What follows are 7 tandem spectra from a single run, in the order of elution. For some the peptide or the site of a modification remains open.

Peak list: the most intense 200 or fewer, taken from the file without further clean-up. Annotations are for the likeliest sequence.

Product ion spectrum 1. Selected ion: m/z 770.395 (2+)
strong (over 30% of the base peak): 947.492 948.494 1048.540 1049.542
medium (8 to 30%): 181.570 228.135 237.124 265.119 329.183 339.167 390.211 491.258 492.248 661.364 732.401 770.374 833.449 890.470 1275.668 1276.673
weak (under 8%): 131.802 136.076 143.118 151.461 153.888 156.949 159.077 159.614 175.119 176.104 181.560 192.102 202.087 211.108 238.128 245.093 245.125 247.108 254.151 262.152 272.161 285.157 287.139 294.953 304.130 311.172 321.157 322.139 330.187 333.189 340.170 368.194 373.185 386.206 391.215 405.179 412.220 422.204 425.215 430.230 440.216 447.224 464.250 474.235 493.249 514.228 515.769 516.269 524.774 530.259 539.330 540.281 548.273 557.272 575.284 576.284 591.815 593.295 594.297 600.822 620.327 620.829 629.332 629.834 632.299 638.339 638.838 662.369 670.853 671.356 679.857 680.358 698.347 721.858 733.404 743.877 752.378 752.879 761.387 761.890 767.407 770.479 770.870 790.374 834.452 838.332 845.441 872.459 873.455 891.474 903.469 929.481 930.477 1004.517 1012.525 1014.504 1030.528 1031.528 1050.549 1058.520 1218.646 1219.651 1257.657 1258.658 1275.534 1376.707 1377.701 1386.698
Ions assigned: 175.119 = y1 +R; 262.152 = y2 +S; 333.189 = y3 +A; 390.211 = y4 +G; 491.258 = y5 +T; 661.364 = y6 +K(+42.01); 732.401 = y7 +A; 833.449 = y8 +T; 890.470 = y9 +G; 947.492 = y10 +G; 1048.540 = y11 +T; 524.774 = y11 2+; 1218.646 = y12 +K(+42.01); 1275.668 = y13 +G; 638.339 = y13 2+; 1376.707 = y14 +T; 265.119 = b2 +YT; 322.139 = b3 +G; 492.248 = b4 +K(+42.01); 593.295 = b5 +T; 440.216 = b9 2+; 245.125 = y2-NH3; 373.185 = y4-NH3; 872.459 = y9-H2O; 929.481 = y10-H2O; 1030.528 = y11-H2O; 515.769 = y11-H2O 2+; 600.822 = y12-H2O 2+; 1257.657 = y13-H2O; 629.332 = y13-H2O 2+; 679.857 = y14-H2O 2+; 247.108 = b2-H2O; 304.130 = b3-H2O; 474.235 = b4-H2O; 575.284 = b5-H2O; 790.374 = b8-H2O; 237.124 = a2; 464.250 = a4; 761.387 = precursor-H2O 2+; 159.077 = int(TG); 228.135 = int(GK(+42.01)); 254.151 = int(K(+42.01)T-H2O); 272.161 = int(K(+42.01)T); 311.172 = int(TGK(+42.01)-H2O); 329.183 = int(TGK(+42.01)); 386.206 = int(GK(+42.01)TG); 430.230 = int(TGK(+42.01)T); 136.076 = imm(Y); 143.118 = imm(K(ac)); 238.128 = a2 iso1; 330.187 = int(TGK(+42.01)) iso1; 391.215 = y4 iso1; 493.249 = b4 iso1; 516.269 = y11-H2O 2+ iso1; 576.284 = b5-H2O iso1; 594.297 = b5 iso1; 629.834 = y13-H2O 2+ iso1; 638.838 = y13 2+ iso1; 662.369 = y6 iso1; 680.358 = y14-H2O 2+ iso1; 733.404 = y7 iso1; 761.890 = precursor-H2O 2+ iso1; 834.452 = y8 iso1; 873.455 = y9-H2O iso1; 891.474 = y9 iso1; 930.477 = y10-H2O iso1; 948.494 = y10 iso1; 1031.528 = y11-H2O iso1; 1049.542 = y11 iso1; 1050.549 = y11 iso2; 1219.651 = y12 iso1; 1258.658 = y13-H2O iso1; 1276.673 = y13 iso1; 1377.701 = y14 iso1
Peptide candidates:
* YTGK(+42.01)TGGTAK(+42.01)TGASR - 0.90

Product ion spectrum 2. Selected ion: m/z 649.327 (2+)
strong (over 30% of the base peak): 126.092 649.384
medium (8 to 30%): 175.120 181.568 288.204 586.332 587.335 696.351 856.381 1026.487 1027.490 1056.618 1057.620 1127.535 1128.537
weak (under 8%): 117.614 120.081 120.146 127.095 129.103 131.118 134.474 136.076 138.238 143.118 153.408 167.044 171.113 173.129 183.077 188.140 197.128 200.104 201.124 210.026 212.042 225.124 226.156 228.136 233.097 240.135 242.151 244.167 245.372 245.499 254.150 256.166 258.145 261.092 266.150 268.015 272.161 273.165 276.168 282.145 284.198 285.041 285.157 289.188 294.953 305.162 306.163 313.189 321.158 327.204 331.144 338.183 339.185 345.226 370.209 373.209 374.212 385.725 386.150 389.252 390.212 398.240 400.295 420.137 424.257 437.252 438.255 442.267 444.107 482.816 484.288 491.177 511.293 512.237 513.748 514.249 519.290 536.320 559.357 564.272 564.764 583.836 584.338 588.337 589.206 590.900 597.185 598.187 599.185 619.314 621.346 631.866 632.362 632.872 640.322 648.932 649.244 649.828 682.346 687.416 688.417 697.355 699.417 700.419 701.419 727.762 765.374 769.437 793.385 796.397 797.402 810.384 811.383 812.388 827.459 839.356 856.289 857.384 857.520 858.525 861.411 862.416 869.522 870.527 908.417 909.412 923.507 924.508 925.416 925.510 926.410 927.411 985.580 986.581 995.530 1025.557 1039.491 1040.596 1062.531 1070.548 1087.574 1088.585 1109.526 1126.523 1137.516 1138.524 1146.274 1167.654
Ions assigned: 175.120 = y1 +R; 338.183 = y2 +Y; 437.252 = y3 +V; 536.320 = y4 +V; 696.351 = y5 +C(+57.02); 856.381 = y6 +C(+57.02); 1026.487 = y7 +K(+42.01); 513.748 = y7 2+; 1127.535 = y8 +T; 564.272 = y8 2+; 272.161 = b2 +K(+42.01)T; 442.267 = b3 +K(+42.01); 321.158 = y2-NH3; 519.290 = y4-NH3; 839.356 = y6-NH3; 1109.526 = y8-H2O; 254.150 = b2-H2O; 424.257 = b3-H2O; 143.118 = a1; 244.167 = a2; 640.322 = precursor-H2O 2+; 420.137 = int(C(+57.02)C(+57.02)V); 491.177 = int(K(+42.01)C(+57.02)C(+57.02)); 126.092 = imm(K(ac)-NH3); 136.076 = imm(Y); 127.095 = imm(K(ac)-NH3) iso1; 273.165 = b2 iso1; 339.185 = y2 iso1; 438.255 = y3 iso1; 514.249 = y7 2+ iso1; 697.355 = y5 iso1; 857.384 = y6 iso1; 1027.490 = y7 iso1; 1128.537 = y8 iso1
Peptide candidates:
* K(+42.01)TK(+42.01)C(+57.02)C(+57.02)VVYR - 0.90

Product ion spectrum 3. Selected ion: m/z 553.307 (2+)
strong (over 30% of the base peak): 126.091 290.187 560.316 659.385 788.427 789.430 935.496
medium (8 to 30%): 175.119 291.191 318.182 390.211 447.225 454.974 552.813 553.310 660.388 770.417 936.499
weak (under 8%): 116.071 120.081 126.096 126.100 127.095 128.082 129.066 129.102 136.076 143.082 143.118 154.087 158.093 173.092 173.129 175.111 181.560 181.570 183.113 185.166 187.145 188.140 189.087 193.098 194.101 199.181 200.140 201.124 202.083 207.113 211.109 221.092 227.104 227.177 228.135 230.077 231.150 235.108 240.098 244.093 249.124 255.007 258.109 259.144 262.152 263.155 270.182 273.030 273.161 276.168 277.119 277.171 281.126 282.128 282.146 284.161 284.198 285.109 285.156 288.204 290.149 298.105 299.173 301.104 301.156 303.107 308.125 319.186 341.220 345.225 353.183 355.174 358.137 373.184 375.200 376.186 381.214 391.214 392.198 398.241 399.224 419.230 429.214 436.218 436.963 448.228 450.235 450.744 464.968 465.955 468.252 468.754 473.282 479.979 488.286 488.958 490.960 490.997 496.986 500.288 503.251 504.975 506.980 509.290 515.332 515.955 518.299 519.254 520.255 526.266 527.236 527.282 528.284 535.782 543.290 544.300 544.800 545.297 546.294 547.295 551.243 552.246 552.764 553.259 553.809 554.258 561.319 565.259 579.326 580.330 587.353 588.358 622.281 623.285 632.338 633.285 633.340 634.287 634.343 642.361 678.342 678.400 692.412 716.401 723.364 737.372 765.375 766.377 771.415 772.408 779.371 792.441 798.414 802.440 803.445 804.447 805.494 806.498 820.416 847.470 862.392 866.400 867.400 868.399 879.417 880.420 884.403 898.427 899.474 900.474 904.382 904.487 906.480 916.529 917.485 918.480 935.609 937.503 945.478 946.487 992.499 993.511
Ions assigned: 175.119 = y1 +R; 262.152 = y2 +S; 390.211 = y3 +Q; 560.316 = y4 +K(+42.01); 659.385 = y5 +V; 788.427 = y6 +E; 935.496 = y7 +F; 468.252 = y7 2+; 318.182 = b2 +K(+42.01)F; 447.225 = b3 +E; 546.294 = b4 +V; 716.401 = b5 +K(+42.01); 158.093 = y1-NH3; 373.184 = y3-NH3; 543.290 = y4-NH3; 642.361 = y5-NH3; 770.417 = y6-H2O; 917.485 = y7-H2O; 301.156 = b2-NH3; 429.214 = b3-H2O; 528.284 = b4-H2O; 143.118 = a1; 290.187 = a2; 419.230 = a3; 518.299 = a4; 544.300 = precursor-H2O 2+; 249.124 = int(FE-CO); 270.182 = int(VK(+42.01)); 277.119 = int(FE); 299.173 = int(K(+42.01)Q); 376.186 = int(FEV); 381.214 = int(EVK(+42.01)-H2O); 398.241 = int(VK(+42.01)Q); 399.224 = int(EVK(+42.01)); 527.282 = int(EVK(+42.01)Q); 120.081 = imm(F); 126.091 = imm(K(ac)-NH3); 127.095 = imm(K(ac)-NH3) iso1; 263.155 = y2 iso1; 291.191 = a2 iso1; 319.186 = b2 iso1; 391.214 = y3 iso1; 448.228 = b3 iso1; 468.754 = y7 2+ iso1; 544.800 = precursor-H2O 2+ iso1; 545.297 = precursor-H2O 2+ iso2; 547.295 = b4 iso1; 561.319 = y4 iso1; 660.388 = y5 iso1; 771.415 = y6-H2O iso1; 789.430 = y6 iso1; 936.499 = y7 iso1; 937.503 = y7 iso2
Peptide candidates:
* K(+42.01)FEVK(+42.01)QSR - 0.90

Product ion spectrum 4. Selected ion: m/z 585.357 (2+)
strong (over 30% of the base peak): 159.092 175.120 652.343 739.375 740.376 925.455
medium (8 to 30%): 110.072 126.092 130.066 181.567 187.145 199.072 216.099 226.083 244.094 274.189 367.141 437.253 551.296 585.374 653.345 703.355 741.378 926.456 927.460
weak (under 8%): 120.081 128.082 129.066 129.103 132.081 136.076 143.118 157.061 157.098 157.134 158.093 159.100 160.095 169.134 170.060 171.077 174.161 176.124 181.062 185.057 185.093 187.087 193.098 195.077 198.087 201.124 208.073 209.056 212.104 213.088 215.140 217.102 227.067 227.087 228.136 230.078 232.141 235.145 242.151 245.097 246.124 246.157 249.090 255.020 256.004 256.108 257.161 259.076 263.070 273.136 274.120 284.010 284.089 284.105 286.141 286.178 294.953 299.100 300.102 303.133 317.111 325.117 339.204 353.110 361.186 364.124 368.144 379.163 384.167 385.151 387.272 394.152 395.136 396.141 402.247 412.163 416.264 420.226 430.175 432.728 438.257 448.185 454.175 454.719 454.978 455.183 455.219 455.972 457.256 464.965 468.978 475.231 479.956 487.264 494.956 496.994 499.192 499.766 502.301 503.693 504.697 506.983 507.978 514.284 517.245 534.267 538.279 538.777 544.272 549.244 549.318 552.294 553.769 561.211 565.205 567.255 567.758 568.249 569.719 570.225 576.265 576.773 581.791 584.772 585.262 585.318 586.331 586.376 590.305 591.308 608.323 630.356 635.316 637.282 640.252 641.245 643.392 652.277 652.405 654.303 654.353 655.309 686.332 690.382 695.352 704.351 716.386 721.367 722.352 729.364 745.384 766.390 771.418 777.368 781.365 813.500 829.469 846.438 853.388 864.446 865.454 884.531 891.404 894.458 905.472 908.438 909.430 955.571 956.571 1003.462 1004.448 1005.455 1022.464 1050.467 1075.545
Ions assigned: none
Peptide candidates: no reliable match

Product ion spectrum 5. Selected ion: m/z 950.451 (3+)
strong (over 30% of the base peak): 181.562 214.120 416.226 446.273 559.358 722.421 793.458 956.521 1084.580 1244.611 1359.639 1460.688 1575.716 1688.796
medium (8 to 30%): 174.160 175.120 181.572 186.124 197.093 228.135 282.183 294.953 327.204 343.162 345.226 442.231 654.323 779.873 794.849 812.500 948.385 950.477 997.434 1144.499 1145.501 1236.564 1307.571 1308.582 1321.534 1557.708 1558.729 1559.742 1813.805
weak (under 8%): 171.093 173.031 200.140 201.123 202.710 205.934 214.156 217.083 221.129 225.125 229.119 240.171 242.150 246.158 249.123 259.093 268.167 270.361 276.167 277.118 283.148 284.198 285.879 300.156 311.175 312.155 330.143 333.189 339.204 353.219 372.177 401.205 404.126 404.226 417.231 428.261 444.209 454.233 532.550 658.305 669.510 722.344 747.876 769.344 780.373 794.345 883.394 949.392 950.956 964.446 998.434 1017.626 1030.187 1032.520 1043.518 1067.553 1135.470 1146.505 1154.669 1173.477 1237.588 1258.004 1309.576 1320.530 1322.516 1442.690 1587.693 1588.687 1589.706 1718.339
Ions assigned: 175.120 = y1 +R; 246.158 = y2 +A; 333.189 = y3 +S; 404.226 = y4 +A; 654.323 = y6 +SY; 769.344 = y7 +D; 883.394 = y8 +N; 997.434 = y9 +N; 1144.499 = y10 +F; 1307.571 = y11 +Y; 259.093 = b2 +EE; 372.177 = b3 +L; 722.344 = b12 2+; 1688.796 = b14-NH3; 998.434 = y9 iso1; 1145.501 = y10 iso1; 1146.505 = y10 iso2; 1308.582 = y11 iso1; 1309.576 = y11 iso2
Peptide candidates:
* EELLK(+42.01)ETEK(+42.01)GDSVYFNNDSYASAR - 0.30

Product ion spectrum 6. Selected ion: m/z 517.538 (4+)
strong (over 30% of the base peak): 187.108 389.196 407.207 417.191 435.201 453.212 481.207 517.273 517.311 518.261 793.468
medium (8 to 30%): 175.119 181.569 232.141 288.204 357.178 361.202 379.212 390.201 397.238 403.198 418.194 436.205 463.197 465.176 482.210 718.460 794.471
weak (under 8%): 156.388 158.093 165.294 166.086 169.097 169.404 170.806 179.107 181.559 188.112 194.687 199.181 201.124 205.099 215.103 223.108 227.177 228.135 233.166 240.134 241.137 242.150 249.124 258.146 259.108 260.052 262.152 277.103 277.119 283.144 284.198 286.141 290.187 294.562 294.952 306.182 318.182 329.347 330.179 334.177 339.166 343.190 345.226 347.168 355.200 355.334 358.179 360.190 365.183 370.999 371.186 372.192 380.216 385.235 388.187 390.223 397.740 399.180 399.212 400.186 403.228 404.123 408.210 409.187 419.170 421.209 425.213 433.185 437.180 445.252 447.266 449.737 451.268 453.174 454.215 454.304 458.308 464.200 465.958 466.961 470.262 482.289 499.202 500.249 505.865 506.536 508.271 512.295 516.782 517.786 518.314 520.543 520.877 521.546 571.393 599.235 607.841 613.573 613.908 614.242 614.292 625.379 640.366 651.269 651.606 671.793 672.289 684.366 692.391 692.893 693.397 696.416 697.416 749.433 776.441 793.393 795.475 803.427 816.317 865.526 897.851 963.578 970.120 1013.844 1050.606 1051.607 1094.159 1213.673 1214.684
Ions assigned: 175.119 = y1 +R; 262.152 = y2 +S; 399.212 = y3 +H; 512.295 = y4 +L; 625.379 = y5 +L; 696.416 = y6 +A; 793.468 = y7 +P; 397.238 = y7 2+; 963.578 = y8 +K(+42.01); 482.289 = y8 2+; 1050.606 = y9 +S; 1213.673 = y10 +Y; 692.391 = y11 2+ +K(+42.01); 215.103 = b2 +DV; 286.141 = b3 +A; 158.093 = y1-NH3; 776.441 = y7-NH3; 187.108 = a2; 258.146 = a3; 355.200 = int(SK(+42.01)P); 357.178 = int(ADK(+42.01)); 403.198 = int(K(+42.01)YS-H2O); 421.209 = int(K(+42.01)YS); 451.268 = int(LLHS); 454.304 = int(K(+42.01)LK(+42.01)); 470.262 = int(ADK(+42.01)L); 518.261 = int(YSK(+42.01)P); 188.112 = a2 iso1; 358.179 = int(ADK(+42.01)) iso1; 397.740 = y7 2+ iso1; 692.893 = y11 2+ iso1; 693.397 = y11 2+ iso2; 697.416 = y6 iso1; 794.471 = y7 iso1; 795.475 = y7 iso2; 1051.607 = y9 iso1; 1214.684 = y10 iso1
Peptide candidates:
* DVADK(+42.01)LK(+42.01)YSK(+42.01)PALLHSR - 0.85

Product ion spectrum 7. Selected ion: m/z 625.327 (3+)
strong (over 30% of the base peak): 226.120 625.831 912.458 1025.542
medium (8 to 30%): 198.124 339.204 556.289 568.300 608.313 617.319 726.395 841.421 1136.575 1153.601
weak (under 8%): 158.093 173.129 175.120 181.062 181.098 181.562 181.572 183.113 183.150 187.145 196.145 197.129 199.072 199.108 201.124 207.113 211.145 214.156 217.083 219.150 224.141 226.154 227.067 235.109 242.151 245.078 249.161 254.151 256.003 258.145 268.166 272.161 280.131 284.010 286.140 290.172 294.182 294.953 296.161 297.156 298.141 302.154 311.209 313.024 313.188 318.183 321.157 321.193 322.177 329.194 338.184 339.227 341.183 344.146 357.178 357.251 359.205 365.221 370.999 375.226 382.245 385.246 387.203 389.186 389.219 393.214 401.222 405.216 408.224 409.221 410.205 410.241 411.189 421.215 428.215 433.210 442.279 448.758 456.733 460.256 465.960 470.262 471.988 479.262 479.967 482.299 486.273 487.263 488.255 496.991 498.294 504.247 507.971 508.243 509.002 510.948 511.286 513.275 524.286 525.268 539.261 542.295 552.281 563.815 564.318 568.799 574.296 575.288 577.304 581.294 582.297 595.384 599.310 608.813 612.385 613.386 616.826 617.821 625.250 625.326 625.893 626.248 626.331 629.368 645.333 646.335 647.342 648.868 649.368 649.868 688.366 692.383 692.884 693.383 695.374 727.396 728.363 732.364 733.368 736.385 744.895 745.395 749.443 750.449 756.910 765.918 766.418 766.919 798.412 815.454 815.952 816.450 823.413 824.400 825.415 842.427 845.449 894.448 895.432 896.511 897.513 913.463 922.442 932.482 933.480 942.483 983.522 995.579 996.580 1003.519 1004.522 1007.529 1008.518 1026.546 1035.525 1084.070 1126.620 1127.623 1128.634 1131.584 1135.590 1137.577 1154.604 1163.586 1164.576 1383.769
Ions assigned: 175.120 = y1 +R; 329.194 = y3 +GP; 442.279 = y4 +I; 612.385 = y5 +K(+42.01); 749.443 = y6 +H; 375.226 = y6 2+; 896.511 = y7 +F; 448.758 = y7 2+; 995.579 = y8 +V; 498.294 = y8 2+; 1126.620 = y9 +M; 563.815 = y9 2+; 648.868 = y10 2+ +K(+42.01); 1383.769 = y11 +S; 692.383 = y11 2+; 765.918 = y12 2+ +F; 510.948 = y12 3+; 815.454 = y13 2+ +V; 245.078 = b2 +ED; 344.146 = b3 +V; 158.093 = y1-NH3; 756.910 = y12-H2O 2+; 227.067 = b2-H2O; 841.421 = b14-H2O 2+; 217.083 = a2; 625.326 = precursor 3+; 511.286 = y12 3+ iso1; 564.318 = y9 2+ iso1; 613.386 = y5 iso1; 649.368 = y10 2+ iso1; 649.868 = y10 2+ iso2; 692.884 = y11 2+ iso1; 693.383 = y11 2+ iso2; 750.449 = y6 iso1; 766.418 = y12 2+ iso1; 766.919 = y12 2+ iso2; 897.513 = y7 iso1; 996.580 = y8 iso1; 1127.623 = y9 iso1; 1128.634 = y9 iso2
Peptide candidates:
* EDVFSK(+42.01)MVFHK(+42.01)IGPR - 0.90

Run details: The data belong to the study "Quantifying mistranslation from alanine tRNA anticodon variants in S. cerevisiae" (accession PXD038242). The analysed material came from Saccharomyces cerevisiae. Bead-beating lysis, reduction/alkylation, LysC digestion (or Sulfo-NHS acetylation plus trypsin for Lys variants), C18 stage-tip desalting; C18 nanoLC 95-min gradient, Orbitrap Eclipse data-dependent HCD MS/MS. Recorded for this sample: material: cells; medium: medium lacking leucine and uracil. The sample was digested using trypsin. The fragmentation method was HCD, and the measurements were made on Orbitrap Eclipse.